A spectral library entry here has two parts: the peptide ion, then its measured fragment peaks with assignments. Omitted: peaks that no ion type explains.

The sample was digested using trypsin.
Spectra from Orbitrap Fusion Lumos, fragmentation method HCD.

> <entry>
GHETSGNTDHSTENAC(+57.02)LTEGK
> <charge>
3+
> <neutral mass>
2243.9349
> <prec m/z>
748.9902
129.10 (15) <y1-H2O>; 130.09 (6) <y1-NH3>; 133.04 (7) <imm. C(cam)>; 147.11 (8) <y1>; 167.09 (30) <y3 2+>;
186.12 (7) <y2-H2O>; 195.09 (100) <b2>; 204.09 (19) <b4-H2O 2+>; 204.13 (33) <y2>; 306.12 (10) <b3-H2O>;
315.17 (14) <y3-H2O>; 324.13 (33) <b3>; 333.18 (13) <y3>; 425.18 (7) <b4>; 434.23 (23) <y4>;
547.31 (9) <y5>; 707.34 (8) <y6>; 734.29 (6) <b14 2+>; 769.81 (9) <b15 2+>; 778.38 (5) <y7>;
892.42 (7) <y8>; 899.35 (12) <b9>; 961.41 (8) <y18 2+>; 1016.93 (6) <y19-H2O 2+>; 1017.43 (9) <y19-NH3 2+>;
1021.46 (6) <y9>; 1025.94 (8) <y19 2+>; 1026.44 (12) <y19 2+ iso1>; 1122.51 (13) <y10>; 1209.54 (17) <y11>
END
Certainty: 99%